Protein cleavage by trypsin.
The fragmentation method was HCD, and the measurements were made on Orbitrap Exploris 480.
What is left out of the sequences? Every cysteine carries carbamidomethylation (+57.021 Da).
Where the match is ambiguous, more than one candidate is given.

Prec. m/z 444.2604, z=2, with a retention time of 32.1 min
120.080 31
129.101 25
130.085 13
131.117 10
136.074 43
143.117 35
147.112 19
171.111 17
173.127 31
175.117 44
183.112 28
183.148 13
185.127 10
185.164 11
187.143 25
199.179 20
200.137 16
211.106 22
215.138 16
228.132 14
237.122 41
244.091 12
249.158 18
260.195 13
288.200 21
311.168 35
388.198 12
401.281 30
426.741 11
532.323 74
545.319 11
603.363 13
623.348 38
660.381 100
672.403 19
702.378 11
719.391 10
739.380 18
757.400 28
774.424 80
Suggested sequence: LNGAMLLR [99%]
PTMs: none
Precursor error: +0.4 ppm
Intensity explained: 43%
Cleavages seen: 7 of 7
Observed mass: 886.506 Da
Residues whose order the peaks leave open: none
Fragment annotation:
120.080 31 [?]
129.101 25 [?]
130.085 13 [?]
131.117 10 [?]
136.074 43 [?]
143.117 35 [?]
147.112 19 [?]
171.111 17 [?]
173.127 31 [?]
175.117 44 [y1]
183.112 28 [?]
183.148 13 [?]
185.127 10 [?]
185.164 11 [?]
187.143 25 [?]
199.179 20 [?]
200.137 16 [a2]
211.106 22 [b2-17]
215.138 16 [?]
228.132 14 [b2]
237.122 41 [?]
244.091 12 [?]
249.158 18 [?]
260.195 13 [?]
288.200 21 [y2]
311.168 35 [?]
388.198 12 [?]
401.281 30 [y3]
426.741 11 [?]
532.323 74 [y4]
545.319 11 [?]
603.363 13 [y5]
623.348 38 [?]
660.381 100 [y6]
672.403 19 [?]
702.378 11 [?]
719.391 10 [?]
739.380 18 [?]
757.400 28 [y7-17]
774.424 80 [y7]